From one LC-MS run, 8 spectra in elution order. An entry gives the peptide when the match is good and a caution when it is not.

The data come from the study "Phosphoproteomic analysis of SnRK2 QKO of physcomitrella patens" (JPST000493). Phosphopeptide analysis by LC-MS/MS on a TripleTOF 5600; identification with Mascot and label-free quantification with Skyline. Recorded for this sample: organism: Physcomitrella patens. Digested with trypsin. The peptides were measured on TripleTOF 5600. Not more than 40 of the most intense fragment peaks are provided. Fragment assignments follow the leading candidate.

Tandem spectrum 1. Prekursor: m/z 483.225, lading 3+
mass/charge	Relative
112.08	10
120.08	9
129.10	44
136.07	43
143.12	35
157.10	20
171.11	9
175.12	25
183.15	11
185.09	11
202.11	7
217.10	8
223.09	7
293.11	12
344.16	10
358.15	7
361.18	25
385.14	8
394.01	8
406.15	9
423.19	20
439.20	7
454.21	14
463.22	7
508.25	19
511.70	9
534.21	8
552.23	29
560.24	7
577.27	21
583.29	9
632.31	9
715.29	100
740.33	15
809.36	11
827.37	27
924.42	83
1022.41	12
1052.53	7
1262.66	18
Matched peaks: 175.12 -> y1, 361.18 -> y3, 508.25 -> y4, 511.70 -> y8(2+), 454.21 -> y11(3+), 344.16 -> y3-NH3, 577.27 -> y5-H3PO4, 740.33 -> y6-H3PO4, 827.37 -> y7-H3PO4, 924.42 -> y8-H3PO4, 157.10 -> a2, 136.07 -> Imm-Y
Putative IDs:
1. SPIKPSYS(+79.97)FGER: 0.99
Calculated monoisotopic mass: 1446.6544 Da
Explained intensity: 41%

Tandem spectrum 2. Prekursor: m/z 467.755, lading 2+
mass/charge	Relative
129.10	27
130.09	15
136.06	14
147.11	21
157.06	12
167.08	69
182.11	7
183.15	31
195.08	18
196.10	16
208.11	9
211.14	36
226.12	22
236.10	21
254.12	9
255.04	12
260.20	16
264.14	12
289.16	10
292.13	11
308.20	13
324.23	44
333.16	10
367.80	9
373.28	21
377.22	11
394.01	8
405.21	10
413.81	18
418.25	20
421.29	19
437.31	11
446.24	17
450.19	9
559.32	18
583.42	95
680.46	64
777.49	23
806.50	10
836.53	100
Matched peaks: 147.11 -> y1, 260.20 -> y2, 373.28 -> y3, 583.42 -> y5, 680.46 -> y6, 255.04 -> b2, 129.10 -> y1-H2O, 130.09 -> y1-NH3, 157.06 -> b2-H3PO4, 308.20 -> int(PPI), 324.23 -> int(PII), 421.29 -> int(PPII), 437.31 -> int(PIIL)
Putative IDs:
1. SS(+79.97)PPIILK: 0.85
2. S(+79.97)SPPIILK: 0.15
Calculated monoisotopic mass: 933.4936 Da
Explained intensity: 40%

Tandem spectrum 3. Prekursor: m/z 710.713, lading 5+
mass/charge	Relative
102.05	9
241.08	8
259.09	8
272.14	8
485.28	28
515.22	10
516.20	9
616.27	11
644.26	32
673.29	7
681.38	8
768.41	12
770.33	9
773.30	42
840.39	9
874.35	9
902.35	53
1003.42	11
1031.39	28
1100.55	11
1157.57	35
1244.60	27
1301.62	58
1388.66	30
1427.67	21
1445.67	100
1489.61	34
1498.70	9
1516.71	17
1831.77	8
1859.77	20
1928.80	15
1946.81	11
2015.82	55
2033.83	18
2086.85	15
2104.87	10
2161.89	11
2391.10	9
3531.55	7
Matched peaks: 485.28 -> y4, 1100.55 -> y10, 1157.57 -> y11, 1244.60 -> y12, 1301.62 -> y13, 1388.66 -> y14, 1445.67 -> y15, 1516.71 -> y16, 2391.10 -> y25, 840.39 -> y26(3+), 272.14 -> b2, 515.22 -> b4, 644.26 -> b5, 773.30 -> b6, 902.35 -> b7, 1031.39 -> b8, 516.20 -> b8(2+), 1489.61 -> b12, 1859.77 -> b16, 1946.81 -> b17, 2033.83 -> b18, 2104.87 -> b19, 2161.89 -> b20, 681.38 -> y6-NH3, 768.41 -> y7-NH3, 1427.67 -> y15-H2O, 1498.70 -> y16-H2O, 1928.80 -> b17-H2O, 2015.82 -> b18-H2O, 2086.85 -> b19-H2O, 616.27 -> a5, 874.35 -> a7, 1831.77 -> a16, 241.08 -> int(EE-H2O), 259.09 -> int(EE), 102.05 -> Imm-E
Putative IDs:
1. DRENEEEEQSSRPGSESSAGSGSGGEESGRPVNR: 0.98
Calculated monoisotopic mass: 3548.5232 Da
Explained intensity: 96%
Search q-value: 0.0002

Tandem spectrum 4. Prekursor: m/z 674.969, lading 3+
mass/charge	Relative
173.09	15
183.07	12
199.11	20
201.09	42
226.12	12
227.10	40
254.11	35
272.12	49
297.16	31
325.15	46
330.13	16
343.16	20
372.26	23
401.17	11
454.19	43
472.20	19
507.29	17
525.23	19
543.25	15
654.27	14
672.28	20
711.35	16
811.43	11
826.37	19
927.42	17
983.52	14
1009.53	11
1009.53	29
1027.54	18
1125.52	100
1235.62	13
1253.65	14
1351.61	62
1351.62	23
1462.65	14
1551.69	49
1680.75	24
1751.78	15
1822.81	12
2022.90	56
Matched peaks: 372.26 -> y3, 711.35 -> y6, 826.37 -> y7, 927.42 -> y8, 1125.52 -> y10, 1351.61 -> y12, 1551.69 -> y14, 1680.75 -> y15, 1751.78 -> y16, 1822.81 -> y17, 201.09 -> b2, 272.12 -> b3, 343.16 -> b4, 472.20 -> b5, 543.25 -> b6, 672.28 -> b7, 1027.54 -> y10-H3PO4, 1253.65 -> y12-H3PO4, 1462.65 -> y13-H2O, 183.07 -> b2-H2O, 254.11 -> b3-H2O, 325.15 -> b4-H2O, 454.19 -> b5-H2O, 525.23 -> b6-H2O, 654.27 -> b7-H2O, 173.09 -> a2, 2022.90 -> parent, 199.11 -> int(PT), 227.10 -> int(EP), 330.13 -> int(EAE), 401.17 -> int(AEAE)
Putative IDs:
1. EAAAEAEPEPTTDATS(+79.97)PKK: 0.90
2. EAAAEAEPEPTTDAT(+79.97)SPKK: 0.10
Calculated monoisotopic mass: 2021.8831 Da
Explained intensity: 85%
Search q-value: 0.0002

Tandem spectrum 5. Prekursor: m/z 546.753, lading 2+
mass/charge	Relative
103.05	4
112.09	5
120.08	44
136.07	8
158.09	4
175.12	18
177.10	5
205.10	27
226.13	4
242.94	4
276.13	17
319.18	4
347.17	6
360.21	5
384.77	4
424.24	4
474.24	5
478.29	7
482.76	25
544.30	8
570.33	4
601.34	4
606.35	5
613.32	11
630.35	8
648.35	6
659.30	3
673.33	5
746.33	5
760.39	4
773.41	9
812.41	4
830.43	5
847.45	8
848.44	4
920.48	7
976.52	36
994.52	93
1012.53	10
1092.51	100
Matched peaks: 175.12 -> y1, 478.29 -> y3, 659.30 -> y4, 746.33 -> y5, 205.10 -> b2, 276.13 -> b3, 347.17 -> b4, 158.09 -> y1-NH3, 648.35 -> y5-H3PO4, 847.45 -> y8-H3PO4, 177.10 -> a2, 319.18 -> a4, 112.09 -> Imm-R-NH3, 120.08 -> Imm-F
Putative IDs:
1. FGAAST(+79.97)FRR: 0.50
2. FGAAS(+79.97)TFRR: 0.45

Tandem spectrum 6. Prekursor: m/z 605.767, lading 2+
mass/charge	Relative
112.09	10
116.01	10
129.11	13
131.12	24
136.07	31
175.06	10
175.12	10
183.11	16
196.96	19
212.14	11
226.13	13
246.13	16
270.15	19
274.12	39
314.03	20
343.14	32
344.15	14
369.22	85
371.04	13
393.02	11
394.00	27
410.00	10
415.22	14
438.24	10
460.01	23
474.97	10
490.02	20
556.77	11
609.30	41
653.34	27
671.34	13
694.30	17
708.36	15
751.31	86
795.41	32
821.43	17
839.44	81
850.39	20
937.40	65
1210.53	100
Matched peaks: 175.12 -> y1, 369.22 -> y3, 694.30 -> y6, 751.31 -> y7, 850.39 -> y8, 937.40 -> y9, 274.12 -> b2, 270.15 -> y5-H3PO4(2+), 653.34 -> y7-H3PO4, 839.44 -> y9-H3PO4, 343.14 -> b3-H2O, 246.13 -> a2, 556.77 -> parent-H3PO4(2+), 1210.53 -> parent, 112.09 -> Imm-R-NH3
Putative IDs:
1. LC(+57.02)SVGGTS(+79.97)PPR: 0.90
2. LC(+57.02)SVGGT(+79.97)SPPR: 0.05
Calculated monoisotopic mass: 1209.5213 Da
Explained intensity: 59%

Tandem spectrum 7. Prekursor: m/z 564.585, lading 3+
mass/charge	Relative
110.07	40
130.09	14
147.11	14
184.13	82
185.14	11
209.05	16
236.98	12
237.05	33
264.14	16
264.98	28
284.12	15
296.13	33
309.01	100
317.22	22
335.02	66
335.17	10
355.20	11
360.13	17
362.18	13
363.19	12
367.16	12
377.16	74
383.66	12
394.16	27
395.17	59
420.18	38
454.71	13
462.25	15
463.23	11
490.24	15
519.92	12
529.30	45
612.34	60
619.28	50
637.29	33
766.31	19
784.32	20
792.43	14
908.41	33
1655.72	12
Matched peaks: 147.11 -> y1, 317.22 -> y3, 529.30 -> y5, 908.41 -> y8, 454.71 -> y8(2+), 395.17 -> b3, 637.29 -> b5, 130.09 -> y1-NH3, 612.34 -> y6-H3PO4, 377.16 -> b3-H2O, 490.24 -> b4-H2O, 619.28 -> b5-H2O, 383.66 -> b6-H2O(2+), 284.12 -> int(PDA), 110.07 -> Imm-H
Putative IDs:
1. EQHLEM(+15.99)PTT(+79.97)PDAVK: 0.95
Calculated monoisotopic mass: 1690.7274 Da
Explained intensity: 44%

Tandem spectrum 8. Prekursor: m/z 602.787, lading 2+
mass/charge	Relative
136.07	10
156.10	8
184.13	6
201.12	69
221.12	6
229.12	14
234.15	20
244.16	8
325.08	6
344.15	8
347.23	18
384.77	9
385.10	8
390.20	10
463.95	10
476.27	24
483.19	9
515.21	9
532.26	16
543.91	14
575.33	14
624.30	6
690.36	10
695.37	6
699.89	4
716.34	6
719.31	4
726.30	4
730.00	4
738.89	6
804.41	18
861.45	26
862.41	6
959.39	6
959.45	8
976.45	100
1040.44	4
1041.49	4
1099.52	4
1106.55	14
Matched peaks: 234.15 -> y2, 347.23 -> y3, 476.27 -> y4, 575.33 -> y5, 690.36 -> y6, 804.41 -> y7, 976.45 -> y9, 229.12 -> b2, 344.15 -> b3, 515.21 -> b5, 959.45 -> y9-NH3, 1040.44 -> b10-H2O, 201.12 -> a2
Putative IDs:
1. DIDGNDVELSK: 0.99
Calculated monoisotopic mass: 1203.5619 Da
Explained intensity: 59%
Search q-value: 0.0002